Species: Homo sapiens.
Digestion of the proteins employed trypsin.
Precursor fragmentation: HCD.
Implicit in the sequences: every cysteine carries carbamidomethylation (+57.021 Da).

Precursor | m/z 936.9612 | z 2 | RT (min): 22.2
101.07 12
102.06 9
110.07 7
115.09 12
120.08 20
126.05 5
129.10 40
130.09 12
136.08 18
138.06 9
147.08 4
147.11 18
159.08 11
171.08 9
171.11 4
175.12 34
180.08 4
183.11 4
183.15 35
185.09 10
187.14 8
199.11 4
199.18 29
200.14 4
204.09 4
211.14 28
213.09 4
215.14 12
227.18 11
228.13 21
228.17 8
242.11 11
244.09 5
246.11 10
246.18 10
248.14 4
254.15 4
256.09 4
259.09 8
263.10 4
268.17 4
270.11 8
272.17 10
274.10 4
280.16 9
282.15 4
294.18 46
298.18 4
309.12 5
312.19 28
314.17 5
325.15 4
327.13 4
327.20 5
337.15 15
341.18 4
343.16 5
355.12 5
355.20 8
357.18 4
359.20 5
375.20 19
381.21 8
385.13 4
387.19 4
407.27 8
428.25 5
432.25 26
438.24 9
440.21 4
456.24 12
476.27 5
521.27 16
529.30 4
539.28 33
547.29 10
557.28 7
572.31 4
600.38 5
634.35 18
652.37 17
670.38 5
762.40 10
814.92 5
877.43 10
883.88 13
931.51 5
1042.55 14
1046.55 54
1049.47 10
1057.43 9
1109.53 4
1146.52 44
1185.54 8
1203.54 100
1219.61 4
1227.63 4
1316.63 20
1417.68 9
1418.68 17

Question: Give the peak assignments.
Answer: y1 +K (147.11) | y2 +V (246.18) | y4 +TE (476.27) | y6 +SA (634.35) | y7 +Q (762.40) | y8 +D (877.43) | y10 +GN[Deamidated] (1049.47) | y11 +P (1146.52) | y12 +G (1203.54) | y13 +I (1316.63) | y14 +T (1417.68) | b2 +TG (159.08) | b3 +S (246.11) | b4 +P (343.16) | b5 +L (456.24) | b7 +TI (670.38) | y1-H2O (129.10) | y1-NH3 (130.09) | y2-H2O (228.17) | y5-H2O (529.30) | y12-H2O (1185.54) | b4-H2O (325.15) | b5-H2O (438.24) | b6-H2O (539.28) | b7-H2O (652.37) | a5 (428.25) | int GSP (242.11) | int IGP (268.17) | int PGN[Deamidated] (270.11) | int SPL-H2O (280.16) | int PLT-H2O (294.18) | int SPL (298.18) | int PLT (312.19) | int GPGN[Deamidated] (327.13) | int GSPL (355.20) | int PGN[Deamidated]D (385.13) | imm Q (101.07) | imm E (102.06)

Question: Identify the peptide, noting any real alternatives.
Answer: TGSPLTIGPGN[Deamidated]DQSATEVK
Confidence: 0.99

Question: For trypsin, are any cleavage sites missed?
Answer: No missed cleavages.

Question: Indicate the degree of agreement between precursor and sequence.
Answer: Calc. m/z 936.9629, error -1.8 ppm.

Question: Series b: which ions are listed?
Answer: b2, b3, b4, b5 and b7.

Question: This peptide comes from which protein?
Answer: SH3-containing GRB2-like protein 3-interacting protein 1 (SGIP1, Q9BQI5), residues 263 to 281.